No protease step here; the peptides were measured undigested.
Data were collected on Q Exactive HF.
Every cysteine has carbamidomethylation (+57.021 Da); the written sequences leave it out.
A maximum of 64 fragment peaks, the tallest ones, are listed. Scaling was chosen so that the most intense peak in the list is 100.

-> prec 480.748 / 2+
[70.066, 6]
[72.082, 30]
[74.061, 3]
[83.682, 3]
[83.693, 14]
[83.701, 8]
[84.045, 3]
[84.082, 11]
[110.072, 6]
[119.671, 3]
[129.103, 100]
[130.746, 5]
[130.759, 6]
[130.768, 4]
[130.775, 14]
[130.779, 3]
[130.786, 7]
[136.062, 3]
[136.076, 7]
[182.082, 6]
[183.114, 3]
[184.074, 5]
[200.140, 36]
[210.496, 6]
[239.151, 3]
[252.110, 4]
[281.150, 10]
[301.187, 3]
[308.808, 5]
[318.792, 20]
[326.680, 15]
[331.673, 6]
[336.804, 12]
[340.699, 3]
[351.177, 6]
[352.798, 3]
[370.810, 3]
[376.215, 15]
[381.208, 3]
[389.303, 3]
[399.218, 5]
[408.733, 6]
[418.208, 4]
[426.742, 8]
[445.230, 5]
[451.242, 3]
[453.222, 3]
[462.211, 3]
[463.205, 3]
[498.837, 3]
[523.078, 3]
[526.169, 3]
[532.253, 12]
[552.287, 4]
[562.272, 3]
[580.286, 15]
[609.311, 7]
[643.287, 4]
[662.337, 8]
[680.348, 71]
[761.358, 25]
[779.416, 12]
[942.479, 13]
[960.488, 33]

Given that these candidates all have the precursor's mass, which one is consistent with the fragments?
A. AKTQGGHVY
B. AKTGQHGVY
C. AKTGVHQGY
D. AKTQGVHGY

A

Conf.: confident, 99%
Fragment ions: 680.348: b7, 200.140: b2, 960.488: p, 72.082: imm. V, 761.358: y7, 779.416: b8, 532.253: y5, 84.082: imm. K-NH3, 281.150: y2, 662.337: b7-H2O, 136.076: imm. Y, 182.082: y1, 331.673: b7-H2O^2, 351.177: GGHV internal, 110.072: imm. H, 445.230: y8^2, 252.110: GGH internal, 643.287: y6-NH3, 418.208: y3, 74.061: imm. T, 84.045: imm. Q-NH3, 381.208: b8-H2O^2, 183.114: b2-NH3, 301.187: b3